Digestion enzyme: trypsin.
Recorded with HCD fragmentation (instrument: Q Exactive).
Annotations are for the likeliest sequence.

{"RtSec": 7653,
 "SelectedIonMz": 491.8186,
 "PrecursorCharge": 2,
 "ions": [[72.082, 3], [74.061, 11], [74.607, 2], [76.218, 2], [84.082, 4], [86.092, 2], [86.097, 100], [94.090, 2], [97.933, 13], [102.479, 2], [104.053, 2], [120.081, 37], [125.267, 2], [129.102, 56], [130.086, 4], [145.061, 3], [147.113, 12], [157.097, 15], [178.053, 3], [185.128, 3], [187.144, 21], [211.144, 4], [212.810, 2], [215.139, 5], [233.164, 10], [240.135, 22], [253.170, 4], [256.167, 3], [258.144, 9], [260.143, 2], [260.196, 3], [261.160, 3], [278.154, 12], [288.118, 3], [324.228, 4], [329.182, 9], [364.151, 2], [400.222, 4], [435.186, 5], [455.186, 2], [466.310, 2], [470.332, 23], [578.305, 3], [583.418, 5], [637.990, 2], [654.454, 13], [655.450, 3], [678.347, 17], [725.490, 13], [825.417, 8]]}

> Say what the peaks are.
147.113 y1 +K
260.196 y2 +L
470.332 y4 +PL
583.418 y5 +I
654.454 y6 +A
725.490 y7 +A
145.061 b1 +[Carbamyl]-T
258.144 b2 +L
329.182 b3 +A
400.222 b4 +A
129.102 y1-H2O
130.086 y1-NH3
240.135 b2-H2O
185.128 internal LA
211.144 internal IP
256.167 internal LAA
324.228 internal IPL
74.061 imm T
84.082 imm K-NH3
86.097 imm L/I

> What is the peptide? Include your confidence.
#1 [Carbamyl]-TLAAIPLLK - probable, 90%

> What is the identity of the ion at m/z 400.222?
m/z 400.222 is b4: the first 4 residues (TLAA), charge 1+.

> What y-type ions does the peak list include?
y1, y2, y4, y5, y6 and y7.

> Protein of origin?
Ubiquitin-fold modifier-conjugating enzyme 1 (v1g214407, A7SM54), residues 9 to 17 (shared; other genes: 1).